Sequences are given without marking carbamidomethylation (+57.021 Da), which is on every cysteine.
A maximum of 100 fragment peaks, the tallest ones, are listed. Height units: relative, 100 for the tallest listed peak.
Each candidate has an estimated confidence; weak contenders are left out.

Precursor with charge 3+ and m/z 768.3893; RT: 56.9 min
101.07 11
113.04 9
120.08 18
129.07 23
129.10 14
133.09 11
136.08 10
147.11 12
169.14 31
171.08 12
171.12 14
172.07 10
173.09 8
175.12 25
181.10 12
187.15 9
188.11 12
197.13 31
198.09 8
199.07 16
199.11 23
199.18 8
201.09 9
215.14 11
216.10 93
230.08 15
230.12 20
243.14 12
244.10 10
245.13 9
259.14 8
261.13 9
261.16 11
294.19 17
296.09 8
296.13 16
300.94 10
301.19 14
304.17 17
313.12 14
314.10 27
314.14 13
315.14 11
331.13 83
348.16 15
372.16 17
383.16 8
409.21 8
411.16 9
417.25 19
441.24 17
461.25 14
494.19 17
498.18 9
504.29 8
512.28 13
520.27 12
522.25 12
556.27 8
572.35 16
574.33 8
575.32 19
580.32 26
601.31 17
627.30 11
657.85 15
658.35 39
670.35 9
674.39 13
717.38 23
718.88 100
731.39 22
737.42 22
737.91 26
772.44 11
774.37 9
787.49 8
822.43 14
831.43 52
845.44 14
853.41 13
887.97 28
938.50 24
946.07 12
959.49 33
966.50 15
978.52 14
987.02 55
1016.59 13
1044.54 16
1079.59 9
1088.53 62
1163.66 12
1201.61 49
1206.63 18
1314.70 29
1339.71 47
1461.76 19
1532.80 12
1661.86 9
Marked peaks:
175.12	y1 +R
304.17	y2 +E
417.25	y3 +I
580.32	y4 +Y
717.38	y5 +H
845.44	y6 +Q
959.49	y7 +N
1088.53	y8 +E
1201.61	y9 +I
601.31	y9²⁺
1314.70	y10 +L
657.85	y10²⁺
1461.76	y11 +F
731.39	y11²⁺
1532.80	y12 +A
1661.86	y13 +E
831.43	y13²⁺
887.97	y14²⁺ +I
938.50	y15²⁺ +T
987.02	y16²⁺ +P
658.35	y16³⁺
1044.54	y17²⁺ +D
216.10	b2 +TN
331.13	b3 +D
822.43	y13-H2O²⁺
978.52	y16-NH3²⁺
198.09	b2-H2O
199.07	b2-NH3
313.12	b3-H2O
314.10	b3-NH3
411.16	b4-NH3
188.11	a2
171.12	internal PT-CO
173.09	internal EA-CO
181.10	internal PT-H2O
187.15	internal TI-CO
197.13	internal TI-H2O
199.11	internal PT
201.09	internal EA
215.14	internal TI
230.08	internal ND
243.14	internal IE
244.10	internal EN
261.16	internal FL
296.13	internal DPT-H2O
314.14	internal DPT
348.16	internal EAF
372.16	internal ENQ
441.24	internal PTIE
461.25	internal IEAF
512.28	internal PTIEA
101.07	immonium Q
120.08	immonium F
136.08	immonium Y
Top candidate: TNDPTIEAFLIENQHYIER, high, 99%
Modified residues: none
Formula: C102H155N27O34
Calculated mass: 2302.1230 Da
Precursor mass error: +10.0 ppm
Explained intensity: 63%
Cleavages seen: 17 of 18
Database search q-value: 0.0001
Protein: Valine--tRNA ligase (valS, A0AAW8RCY7)
Location: 757-775
Species: Carnobacterium divergens
Residues the ladder does not order: T1-N2

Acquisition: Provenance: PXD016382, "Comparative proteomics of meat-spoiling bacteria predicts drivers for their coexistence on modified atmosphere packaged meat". Recorded for this sample: material: bacterial cells; medium: meat simulation medium; time: exponential growth phase. Protease for the digest: trypsin. The spectra come from Q Exactive HF-X, and fragmentation was by HCD.